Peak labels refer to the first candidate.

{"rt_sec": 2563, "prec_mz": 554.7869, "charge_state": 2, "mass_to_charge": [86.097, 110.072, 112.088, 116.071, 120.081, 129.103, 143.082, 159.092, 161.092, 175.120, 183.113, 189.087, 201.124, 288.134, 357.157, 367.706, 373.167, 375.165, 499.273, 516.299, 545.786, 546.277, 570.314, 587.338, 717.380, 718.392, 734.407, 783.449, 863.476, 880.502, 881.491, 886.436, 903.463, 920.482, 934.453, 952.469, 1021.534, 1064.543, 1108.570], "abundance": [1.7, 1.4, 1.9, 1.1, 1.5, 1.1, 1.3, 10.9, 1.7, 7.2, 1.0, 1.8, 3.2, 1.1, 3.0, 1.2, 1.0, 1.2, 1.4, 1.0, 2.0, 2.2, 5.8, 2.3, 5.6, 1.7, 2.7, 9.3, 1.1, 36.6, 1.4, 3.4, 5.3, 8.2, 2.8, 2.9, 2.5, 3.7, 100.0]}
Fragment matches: 175.120 = y1 +R | 516.299 = y4 +NAR | 587.338 = y5 +A | 734.407 = y6 +F | 367.706 = y6 2+ | 920.482 = y7 +W | 1021.534 = y8 +T | 189.087 = b2 +ST | 375.165 = b3 +W | 934.453 = b8 | 499.273 = y4-NH3 | 570.314 = y5-NH3 | 717.380 = y6-NH3 | 903.463 = y7-NH3 | 357.157 = b3-H2O | 161.092 = a2 | 545.786 = p-H2O 2+ | 546.277 = p-NH3 2+ | 1108.570 = p | 112.088 = imm. R-NH3 | 120.081 = imm. F | 159.092 = imm. W
Candidates:
  STWFANARR: 99%
Mass error: +1.7 ppm; Bonds covered: 6 of 8; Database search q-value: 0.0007; Observed mass: 1107.559 Da; Order not shown by the fragments: N6-R8

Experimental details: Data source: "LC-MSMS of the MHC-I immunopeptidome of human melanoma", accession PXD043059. The sample was taken from Homo sapiens. Sample conditions: extract: MHC class I immunoprecipitated peptides. Take into account that no protease digestion was applied to these peptides. The mass spectrometer used for acquisition was orbitrap.